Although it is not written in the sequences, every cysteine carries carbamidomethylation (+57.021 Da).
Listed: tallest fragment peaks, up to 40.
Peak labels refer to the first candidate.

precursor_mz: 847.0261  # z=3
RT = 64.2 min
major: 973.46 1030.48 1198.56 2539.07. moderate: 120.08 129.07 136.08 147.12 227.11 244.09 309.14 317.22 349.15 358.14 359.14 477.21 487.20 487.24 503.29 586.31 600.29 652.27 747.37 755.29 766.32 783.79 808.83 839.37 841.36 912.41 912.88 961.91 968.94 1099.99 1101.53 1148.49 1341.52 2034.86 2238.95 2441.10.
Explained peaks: 147.12 = y1 +K | 317.22 = y3 +GI | 503.29 = y4 +W | 747.37 = y6 +ED | 973.46 = y8 +PE | 487.24 = y8^2 | 1030.48 = y9 +G | 1101.53 = y10 +A | 1198.56 = y11 +P | 808.83 = y14^2 +S(ph)HN | 2034.86 = y18 | 2238.95 = y20 +GF | 1148.49 = y21^2 +G | 129.07 = b2 +GA | 244.09 = b3 +D | 358.14 = b5 +GG | 1341.52 = b13 | 755.29 = b15^2 +PA | 783.79 = b16^2 +G | 912.41 = y17-98^2 | 968.94 = y18-98^2 | 487.20 = b6-18 | 600.29 = b7-18 | 841.36 = p-17^3 | 2539.07 = p | 359.14 = int. DWG | 120.08 = imm. F
Suggested sequence: GADGGFIM(ox)SAS(ph)HNPAGPEEDWGIK, likely, 70%; alternatively GADGGFIM(ox)S(ph)ASHNPAGPEEDWGIK, unlikely, 25%
Localization is not certain.

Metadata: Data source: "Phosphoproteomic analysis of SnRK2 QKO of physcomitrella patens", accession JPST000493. The study looks for phosphoproteins that act downstream of SnRK2 protein kinases in abscisic acid (ABA) signalling in the moss Physcomitrella patens. Phosphoproteomes of a SnRK2 quadruple knockout mutant were measured by label-free LC-MS/MS, presumably alongside wild type. The sample: organism: Physcomitrella patens. Peptides were produced with trypsin as the protease. The data come from TripleTOF 5600.